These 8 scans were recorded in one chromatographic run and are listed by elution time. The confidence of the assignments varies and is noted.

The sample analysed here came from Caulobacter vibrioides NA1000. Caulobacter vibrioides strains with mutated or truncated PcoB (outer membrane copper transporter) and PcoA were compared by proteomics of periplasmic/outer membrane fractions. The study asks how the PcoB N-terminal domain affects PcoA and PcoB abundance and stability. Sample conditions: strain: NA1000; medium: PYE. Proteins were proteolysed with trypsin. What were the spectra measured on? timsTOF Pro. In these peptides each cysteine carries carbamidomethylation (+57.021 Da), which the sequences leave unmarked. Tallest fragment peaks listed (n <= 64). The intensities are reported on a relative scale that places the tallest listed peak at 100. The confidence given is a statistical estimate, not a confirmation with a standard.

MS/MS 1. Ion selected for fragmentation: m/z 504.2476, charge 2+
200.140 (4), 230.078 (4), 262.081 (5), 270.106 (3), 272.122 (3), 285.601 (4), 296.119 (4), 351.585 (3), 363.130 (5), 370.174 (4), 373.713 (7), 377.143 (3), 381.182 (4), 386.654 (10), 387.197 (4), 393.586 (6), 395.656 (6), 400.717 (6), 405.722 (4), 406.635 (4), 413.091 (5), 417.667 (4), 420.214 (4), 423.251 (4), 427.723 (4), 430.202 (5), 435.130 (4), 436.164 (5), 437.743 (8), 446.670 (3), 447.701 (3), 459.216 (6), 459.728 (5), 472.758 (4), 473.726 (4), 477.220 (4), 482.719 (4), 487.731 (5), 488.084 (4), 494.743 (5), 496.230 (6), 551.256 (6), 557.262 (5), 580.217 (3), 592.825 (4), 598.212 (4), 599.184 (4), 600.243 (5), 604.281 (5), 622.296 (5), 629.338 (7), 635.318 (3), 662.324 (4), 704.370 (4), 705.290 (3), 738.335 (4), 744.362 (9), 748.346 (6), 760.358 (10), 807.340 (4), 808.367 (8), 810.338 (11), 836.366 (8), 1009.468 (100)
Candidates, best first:
1. AKDAATQM[+15.9949]R (highly likely, 90%)
Error: -5.9 ppm; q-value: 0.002; Species: Caulobacter vibrioides; Precursor neutral mass: 1006.481 Da
Annotation: 744.362 -> y7-CH4SO; 808.367 -> y7; 629.338 -> y6-CH4SO; 551.256 -> y4; 604.281 -> y5-H2O; 622.296 -> y5; 459.728 -> y8-H2O++; 200.140 -> b2

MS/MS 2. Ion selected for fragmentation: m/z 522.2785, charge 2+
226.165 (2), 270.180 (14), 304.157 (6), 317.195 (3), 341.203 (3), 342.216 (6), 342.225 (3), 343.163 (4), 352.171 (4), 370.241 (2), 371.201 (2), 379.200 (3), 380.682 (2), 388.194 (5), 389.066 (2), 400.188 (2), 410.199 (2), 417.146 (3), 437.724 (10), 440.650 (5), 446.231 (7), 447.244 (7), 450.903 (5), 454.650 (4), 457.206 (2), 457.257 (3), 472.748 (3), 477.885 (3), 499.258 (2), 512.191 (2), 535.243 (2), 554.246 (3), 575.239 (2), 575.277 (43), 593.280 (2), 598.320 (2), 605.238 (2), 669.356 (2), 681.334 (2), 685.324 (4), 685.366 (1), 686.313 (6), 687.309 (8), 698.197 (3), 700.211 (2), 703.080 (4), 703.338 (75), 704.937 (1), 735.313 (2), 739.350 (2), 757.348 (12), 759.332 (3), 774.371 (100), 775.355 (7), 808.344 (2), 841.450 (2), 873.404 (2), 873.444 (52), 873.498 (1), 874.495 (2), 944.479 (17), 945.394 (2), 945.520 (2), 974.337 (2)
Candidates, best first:
1. VAVAQEAAER (almost certain, 99%)
Error: +1.7 ppm; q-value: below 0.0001; Species: Caulobacter vibrioides; Precursor neutral mass: 1042.542 Da
Annotation: 774.371 -> y7; 703.338 -> y6; 873.444 -> y8; 575.277 -> y5; 944.479 -> y9; 270.180 -> b3; 757.348 -> y7-NH3; 446.231 -> y4; 304.157 -> y2; 686.313 -> y6-NH3; 343.163 -> y6-H2O++; 352.171 -> y6++; 685.324 -> y6-H2O; 472.748 -> y9++; 598.320 -> b6; 669.356 -> b7

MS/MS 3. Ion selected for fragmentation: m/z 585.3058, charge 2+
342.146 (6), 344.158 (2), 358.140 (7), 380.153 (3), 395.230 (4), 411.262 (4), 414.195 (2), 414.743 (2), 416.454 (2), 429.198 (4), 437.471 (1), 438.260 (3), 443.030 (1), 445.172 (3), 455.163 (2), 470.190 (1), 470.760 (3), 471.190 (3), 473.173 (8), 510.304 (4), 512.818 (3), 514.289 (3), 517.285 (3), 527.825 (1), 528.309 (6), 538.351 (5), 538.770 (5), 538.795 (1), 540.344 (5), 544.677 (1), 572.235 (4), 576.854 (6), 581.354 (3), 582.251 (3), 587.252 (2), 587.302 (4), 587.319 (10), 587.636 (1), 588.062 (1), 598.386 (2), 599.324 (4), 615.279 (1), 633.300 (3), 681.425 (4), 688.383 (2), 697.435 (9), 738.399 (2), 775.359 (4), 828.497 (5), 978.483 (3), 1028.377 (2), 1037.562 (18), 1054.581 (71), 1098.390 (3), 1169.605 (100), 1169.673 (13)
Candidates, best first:
1. DPEMVAVRPR (highly likely, 90%)
Error: -4.5 ppm; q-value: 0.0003; Species: Caulobacter vibrioides; Precursor neutral mass: 1168.597 Da
Annotation: 1169.605 -> precursor; 1054.581 -> y9; 1037.562 -> y9-NH3; 697.435 -> y6; 473.173 -> b4; 358.140 -> internal PEM; 828.497 -> y7; 572.235 -> b5; 445.172 -> a4; 470.760 -> y8-NH3++; 978.483 -> b9-NH3; 581.354 -> y5-NH3; 598.386 -> y5; 414.743 -> y7++; 455.163 -> b4-H2O

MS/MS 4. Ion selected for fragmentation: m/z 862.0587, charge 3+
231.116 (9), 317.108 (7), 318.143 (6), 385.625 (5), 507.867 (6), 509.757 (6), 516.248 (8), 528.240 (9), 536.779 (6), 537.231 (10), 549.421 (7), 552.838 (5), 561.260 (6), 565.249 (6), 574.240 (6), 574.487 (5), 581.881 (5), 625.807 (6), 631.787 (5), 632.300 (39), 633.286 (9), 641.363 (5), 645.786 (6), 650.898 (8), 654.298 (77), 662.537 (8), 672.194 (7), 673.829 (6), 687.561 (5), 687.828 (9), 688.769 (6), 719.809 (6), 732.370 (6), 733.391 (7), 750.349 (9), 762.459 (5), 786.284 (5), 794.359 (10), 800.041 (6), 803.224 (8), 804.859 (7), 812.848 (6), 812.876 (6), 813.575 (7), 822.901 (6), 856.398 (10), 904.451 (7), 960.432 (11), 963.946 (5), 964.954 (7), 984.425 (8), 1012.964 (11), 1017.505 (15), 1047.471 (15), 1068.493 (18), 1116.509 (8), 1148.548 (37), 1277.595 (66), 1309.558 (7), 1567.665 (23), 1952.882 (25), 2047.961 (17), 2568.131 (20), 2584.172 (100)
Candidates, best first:
1. TSFNSGRPAVMEPYSDNVADGGGQK (highly likely, 90%)
Error: -4.5 ppm; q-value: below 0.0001; Species: Caulobacter vibrioides; Precursor neutral mass: 2583.154 Da
Annotation: 2584.172 -> precursor; 654.298 -> y13++; 1277.595 -> b12; 632.300 -> y7; 1148.548 -> b11; 1952.882 -> b18; 1567.665 -> y15; 2047.961 -> y20; 1017.505 -> b10; 1047.471 -> y11; 960.432 -> y10; 537.231 -> b5; 750.349 -> b7; 231.116 -> internal VM; 687.828 -> b13++; 1116.509 -> y22-NH3++; 317.108 -> internal SDN; 812.876 -> b15++; 561.260 -> y6; 318.143 -> b3-H2O; 645.786 -> y13-NH3++

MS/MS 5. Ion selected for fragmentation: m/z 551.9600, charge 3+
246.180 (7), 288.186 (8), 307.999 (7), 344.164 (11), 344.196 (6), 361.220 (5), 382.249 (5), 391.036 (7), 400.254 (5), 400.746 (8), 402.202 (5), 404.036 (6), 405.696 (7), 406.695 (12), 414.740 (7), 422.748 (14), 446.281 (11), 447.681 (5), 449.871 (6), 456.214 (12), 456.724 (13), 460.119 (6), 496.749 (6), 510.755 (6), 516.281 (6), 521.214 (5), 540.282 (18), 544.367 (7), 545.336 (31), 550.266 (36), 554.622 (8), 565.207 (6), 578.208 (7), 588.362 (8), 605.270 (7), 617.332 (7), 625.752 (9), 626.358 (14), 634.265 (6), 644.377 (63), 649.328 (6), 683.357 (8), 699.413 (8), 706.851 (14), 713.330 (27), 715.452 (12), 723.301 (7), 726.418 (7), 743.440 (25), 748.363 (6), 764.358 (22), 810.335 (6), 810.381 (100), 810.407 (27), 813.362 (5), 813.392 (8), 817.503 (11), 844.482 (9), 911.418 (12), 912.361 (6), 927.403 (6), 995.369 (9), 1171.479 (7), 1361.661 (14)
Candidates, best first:
1. KVATPFVTPYGCSVK (almost certain, 99%)
Error: -0.9 ppm; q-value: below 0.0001; Species: Caulobacter vibrioides; Precursor neutral mass: 1652.858 Da
Annotation: 810.381 -> y7; 644.377 -> b6; 550.266 -> y5; 713.330 -> y6; 743.440 -> b7; 626.358 -> b6-H2O; 422.748 -> b8++; 715.452 -> a7; 456.214 -> y8++; 911.418 -> y8; 844.482 -> b8; 405.696 -> y7++; 726.418 -> b7-NH3; 246.180 -> y2; 344.196 -> internal PFV; 565.207 -> internal PYGCS; 496.749 -> y9-H2O++; 400.254 -> b4; 382.249 -> b4-H2O

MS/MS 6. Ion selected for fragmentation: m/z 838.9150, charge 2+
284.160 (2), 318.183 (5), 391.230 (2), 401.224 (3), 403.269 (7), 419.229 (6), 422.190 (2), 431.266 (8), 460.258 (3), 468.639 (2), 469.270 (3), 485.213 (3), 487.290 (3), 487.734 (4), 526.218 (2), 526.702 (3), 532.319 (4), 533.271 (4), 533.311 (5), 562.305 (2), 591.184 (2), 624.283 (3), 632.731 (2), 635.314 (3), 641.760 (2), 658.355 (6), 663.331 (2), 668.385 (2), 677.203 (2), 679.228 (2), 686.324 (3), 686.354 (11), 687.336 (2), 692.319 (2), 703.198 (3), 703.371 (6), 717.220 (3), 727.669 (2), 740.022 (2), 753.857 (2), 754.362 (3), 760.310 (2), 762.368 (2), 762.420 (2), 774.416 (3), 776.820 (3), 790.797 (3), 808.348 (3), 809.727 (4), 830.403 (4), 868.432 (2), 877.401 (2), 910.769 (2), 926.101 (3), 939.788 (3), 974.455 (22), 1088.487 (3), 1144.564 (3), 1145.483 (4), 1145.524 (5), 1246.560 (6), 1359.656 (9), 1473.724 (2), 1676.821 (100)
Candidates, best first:
1. IGFITGNPDQTASAER (almost certain, 99%)
Error: -0.7 ppm; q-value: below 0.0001; Species: Caulobacter vibrioides; Precursor neutral mass: 1675.815 Da
Annotation: 1676.821 -> precursor; 974.455 -> y9; 686.354 -> b7-NH3; 1359.656 -> y13; 431.266 -> b4; 403.269 -> a4; 1246.560 -> y12; 703.371 -> b7; 419.229 -> internal GFIT; 1145.524 -> y11; 318.183 -> b3; 487.734 -> y9++; 533.271 -> y5; 830.403 -> precursor-NH3++; 532.319 -> b5; 754.362 -> y14++ isotope; 1088.487 -> y10; 1144.564 -> b11; 753.857 -> y14++; 877.401 -> y8; 762.368 -> y7

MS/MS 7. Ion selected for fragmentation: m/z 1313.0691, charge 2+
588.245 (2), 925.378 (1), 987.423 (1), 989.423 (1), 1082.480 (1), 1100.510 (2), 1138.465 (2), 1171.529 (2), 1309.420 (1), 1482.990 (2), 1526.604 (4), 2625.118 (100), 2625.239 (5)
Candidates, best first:
1. ECANINDAVIATTDPDACFDGAER (about even, 60%)
Precursor neutral mass: 2624.124 Da
Annotation: 2625.118 -> precursor; 1100.510 -> b10; 588.245 -> b5; 1171.529 -> b11; 987.423 -> b9; 1082.480 -> b10-H2O; 925.378 -> y8

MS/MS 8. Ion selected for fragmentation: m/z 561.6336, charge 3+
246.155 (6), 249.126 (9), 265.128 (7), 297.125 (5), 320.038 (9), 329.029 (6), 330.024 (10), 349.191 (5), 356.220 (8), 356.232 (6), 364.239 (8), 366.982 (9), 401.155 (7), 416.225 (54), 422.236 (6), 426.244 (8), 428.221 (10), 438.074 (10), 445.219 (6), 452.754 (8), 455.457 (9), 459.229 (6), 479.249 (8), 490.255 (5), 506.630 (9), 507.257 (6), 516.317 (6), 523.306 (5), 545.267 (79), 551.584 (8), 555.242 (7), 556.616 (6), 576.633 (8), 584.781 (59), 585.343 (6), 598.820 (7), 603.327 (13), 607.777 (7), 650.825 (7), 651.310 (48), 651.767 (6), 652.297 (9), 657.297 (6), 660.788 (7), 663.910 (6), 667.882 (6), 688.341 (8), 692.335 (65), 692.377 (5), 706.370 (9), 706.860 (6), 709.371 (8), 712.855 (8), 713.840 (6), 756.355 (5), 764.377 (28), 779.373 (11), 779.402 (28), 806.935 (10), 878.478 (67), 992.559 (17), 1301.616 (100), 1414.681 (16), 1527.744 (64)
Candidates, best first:
1. ASIIHAGEVLFEGSPR (highly likely, 90%)
Error: +0.1 ppm; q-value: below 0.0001; Species: Caulobacter vibrioides; Precursor neutral mass: 1681.879 Da
Annotation: 545.267 -> y5; 878.478 -> b9; 692.335 -> y6; 416.225 -> y4; 779.402 -> b8; 706.370 -> b14++; 452.754 -> y8++